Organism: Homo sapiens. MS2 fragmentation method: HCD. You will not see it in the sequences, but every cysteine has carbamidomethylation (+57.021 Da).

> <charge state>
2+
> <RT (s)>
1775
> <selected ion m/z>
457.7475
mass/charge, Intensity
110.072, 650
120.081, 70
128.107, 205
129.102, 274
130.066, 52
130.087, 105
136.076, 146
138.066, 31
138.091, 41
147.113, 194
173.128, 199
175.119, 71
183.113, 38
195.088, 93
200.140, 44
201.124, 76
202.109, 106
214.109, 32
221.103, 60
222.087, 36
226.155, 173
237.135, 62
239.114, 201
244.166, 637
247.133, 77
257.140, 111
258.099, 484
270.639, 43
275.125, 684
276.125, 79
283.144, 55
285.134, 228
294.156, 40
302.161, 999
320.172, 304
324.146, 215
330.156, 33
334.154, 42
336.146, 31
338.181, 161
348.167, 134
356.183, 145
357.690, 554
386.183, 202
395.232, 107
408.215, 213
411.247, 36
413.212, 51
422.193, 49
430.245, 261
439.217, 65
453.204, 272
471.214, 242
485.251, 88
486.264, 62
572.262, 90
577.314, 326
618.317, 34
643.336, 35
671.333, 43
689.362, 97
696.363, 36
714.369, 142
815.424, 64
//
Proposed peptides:
- VTHFWPK [99%]
Mods: none; Monoisotopic mass: 913.4810 Da; Error: -0.6 ppm; Explained intensity: 49%; Protein: Thyroid hormone receptor beta (THRB, P10828); Organism: Homo sapiens; Stretches of unproven order: none
Marked peaks: 110.072 [imm. H], 120.081 [imm. F], 129.102 [y1-H2O], 130.087 [y1-NH3], 147.113 [y1], 173.128 [a2], 183.113 [b2-H2O], 201.124 [b2], 226.155 [y2-H2O], 244.166 [y2], 320.172 [b3-H2O], 338.181 [b3], 357.690 [y5^2], 386.183 [internal THF], 408.215 [y6^2], 430.245 [y3], 471.214 [internal HFW], 485.251 [b4], 572.262 [internal THFW], 577.314 [y4], 643.336 [a5], 671.333 [b5], 714.369 [y5], 815.424 [y6]